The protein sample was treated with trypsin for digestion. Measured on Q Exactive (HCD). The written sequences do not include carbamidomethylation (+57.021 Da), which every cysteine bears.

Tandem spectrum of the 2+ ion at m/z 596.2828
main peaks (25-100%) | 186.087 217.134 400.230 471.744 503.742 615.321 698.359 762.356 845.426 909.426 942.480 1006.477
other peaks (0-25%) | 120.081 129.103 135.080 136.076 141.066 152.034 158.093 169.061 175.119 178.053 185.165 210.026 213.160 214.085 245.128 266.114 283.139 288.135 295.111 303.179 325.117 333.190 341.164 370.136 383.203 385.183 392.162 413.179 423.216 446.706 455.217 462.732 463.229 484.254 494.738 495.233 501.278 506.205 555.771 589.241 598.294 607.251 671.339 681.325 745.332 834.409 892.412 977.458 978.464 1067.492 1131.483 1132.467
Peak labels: 175.119 = y1 +R; 303.179 = y2 +Q; 400.230 = y3 +P; 501.278 = y4 +T; 615.321 = y5 +N; 762.356 = y6 +M(ox); 909.426 = y7 +F; 455.217 = y7^2; 1006.477 = y8 +P; 503.742 = y8^2; 186.087 = b2 +AN; 283.139 = b3 +P; 383.203 = y3-NH3; 484.254 = y4-NH3; 598.294 = y5-NH3; 698.359 = y6-CH4SO; 745.332 = y6-NH3; 845.426 = y7-CH4SO; 423.216 = y7-CH4SO^2; 446.706 = y7-NH3^2; 942.480 = y8-CH4SO; 471.744 = y8-CH4SO^2; 494.738 = y8-H2O^2; 495.233 = y8-NH3^2; 169.061 = b2-NH3; 266.114 = b3-NH3; 413.179 = b4-NH3; 158.093 = a2; 217.134 = int. PF-CO; 245.128 = int. PF; 295.111 = int. FM(ox); 392.162 = int. PFM(ox); 506.205 = int. NPFM(ox); 607.251 = int. PFM(ox)NT; 120.081 = Imm-F
Potential peptides:
1) ANPFM(ox)NTPQR, high
Elemental formula: C50H78N16O16S | Intensity explained: 84% | Backbone bonds with an ion: 8 of 9 | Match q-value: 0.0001 | Neutral mass: 1190.551 Da | Residues the ladder does not order: A1-N2